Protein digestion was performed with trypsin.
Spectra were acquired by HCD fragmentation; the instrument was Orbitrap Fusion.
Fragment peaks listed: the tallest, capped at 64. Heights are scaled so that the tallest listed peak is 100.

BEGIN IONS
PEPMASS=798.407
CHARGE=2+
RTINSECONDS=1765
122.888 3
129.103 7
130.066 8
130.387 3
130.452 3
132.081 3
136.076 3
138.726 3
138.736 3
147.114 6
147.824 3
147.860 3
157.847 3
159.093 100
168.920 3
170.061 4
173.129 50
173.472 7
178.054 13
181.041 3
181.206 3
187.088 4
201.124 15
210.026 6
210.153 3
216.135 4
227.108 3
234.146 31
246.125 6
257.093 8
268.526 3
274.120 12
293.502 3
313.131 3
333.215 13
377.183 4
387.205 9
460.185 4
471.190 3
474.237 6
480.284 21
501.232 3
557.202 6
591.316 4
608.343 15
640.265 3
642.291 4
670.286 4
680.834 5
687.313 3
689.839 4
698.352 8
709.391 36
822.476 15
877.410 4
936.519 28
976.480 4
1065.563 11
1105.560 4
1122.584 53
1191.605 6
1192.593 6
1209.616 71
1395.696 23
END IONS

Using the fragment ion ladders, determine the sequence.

Neutral mass 1594.799 Da (precursor m/z 798.407, 2+).

y series, C-terminal end first, starting from the mass of water plus a proton (19.018):
y1 147.114: +128.096 = K
y2 234.146: +87.032 = S
y3 333.215: +99.069 = V
y4 480.284: +147.069 = F
y5 608.343: +128.059 = Q
y6 709.391: +101.048 = T
y7 822.476: +113.085 = L/I
y8 936.519: +114.043 = N
y9 1065.563: +129.044 = E
y10 1122.584: +57.021 = G
y11 1209.616: +87.032 = S
y12 1395.696: +186.080 = W
What is left from the last y ion to MH+: 200.11 = a gap consistent with L/I + S, or T + V

Series: b; read from: N-terminus; start: a proton (1.007):
b2 201.124: +200.117 = a gap consistent with L/I + S, or T + V
b3 387.205: +186.081 = W
b4 474.237: +87.032 = S

From these steps alone: {200.117}WSGENLTQFVSK. Each L may be isoleucine.

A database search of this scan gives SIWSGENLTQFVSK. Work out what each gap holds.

200.117: SI, 200.116 by calculation
The peptide's calculated mass is 1594.799 Da.

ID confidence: 99%
Fragment assignments:
  147.114 y1
  234.146 y2
  333.215 y3
  480.284 y4
  608.343 y5
  709.391 y6
  822.476 y7
  936.519 y8
  1065.563 y9
  1122.584 y10
  1209.616 y11
  1395.696 y12
  698.352 y12²⁺
  201.124 b2
  387.205 b3
  474.237 b4
  129.103 y1-H2O
  216.135 y2-H2O
  591.316 y5-NH3
  1105.560 y10-NH3
  1191.605 y11-H2O
  1192.593 y11-NH3
  689.839 y12-NH3²⁺
  642.291 b6-H2O
  173.129 a2
  246.125 int(WS-CO)
  274.120 int(WS)
  377.183 int(TQF)
  460.185 int(WSGE)
  159.093 W immonium